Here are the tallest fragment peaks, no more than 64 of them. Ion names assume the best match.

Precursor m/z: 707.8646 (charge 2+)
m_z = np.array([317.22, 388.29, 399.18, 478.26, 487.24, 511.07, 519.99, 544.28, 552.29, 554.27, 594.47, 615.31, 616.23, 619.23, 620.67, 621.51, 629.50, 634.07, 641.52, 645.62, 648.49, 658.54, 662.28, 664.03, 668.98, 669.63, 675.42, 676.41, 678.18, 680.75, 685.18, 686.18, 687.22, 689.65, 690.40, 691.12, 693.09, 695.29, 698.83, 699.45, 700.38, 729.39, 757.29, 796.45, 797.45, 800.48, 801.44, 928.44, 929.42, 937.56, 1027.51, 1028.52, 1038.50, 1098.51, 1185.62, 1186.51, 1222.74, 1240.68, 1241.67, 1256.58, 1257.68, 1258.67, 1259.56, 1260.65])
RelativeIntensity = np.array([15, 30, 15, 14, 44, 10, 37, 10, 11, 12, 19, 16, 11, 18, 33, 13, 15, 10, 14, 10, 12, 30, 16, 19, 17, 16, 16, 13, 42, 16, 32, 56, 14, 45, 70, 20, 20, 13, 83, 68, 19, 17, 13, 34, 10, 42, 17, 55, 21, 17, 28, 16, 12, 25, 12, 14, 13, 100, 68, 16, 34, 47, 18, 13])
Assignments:
y4 478.26
y5 615.31
y6 686.18
y7 757.29
y9 928.44
y10 1027.51
y11 1098.51
b1 317.22
b2 388.29
b3 487.24
b4 544.28
b6 729.39
b7 800.48
b8 937.56
b9 1038.50
b9++ 519.99
b11 1240.68
p-H2O++ 698.83
y6 13C 687.22
b7 13C 801.44
y9 13C 929.42
y10 13C 1028.52
b11 13C 1241.67
Suggested sequence: (+229.16)-SAVGNAAHTSDR (very strong)
Modified residues: a TMT 6/10/11-plex tag on the N-terminus; Elemental formula: C54[13C]4H96N19[15N]O21; Monoisotopic mass: 1413.7163 Da; Bonds covered: 10 of 11; Observed mass: 1413.715 Da; Order not shown by the fragments: S10-D11

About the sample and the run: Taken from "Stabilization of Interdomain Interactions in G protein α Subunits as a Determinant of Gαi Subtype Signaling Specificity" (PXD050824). Taxon: Homo sapiens. The proteins underwent trypsin digestion. Mass spectrometer Orbitrap Fusion, fragmentation CID. Fragment tolerance: 0.5 m/z.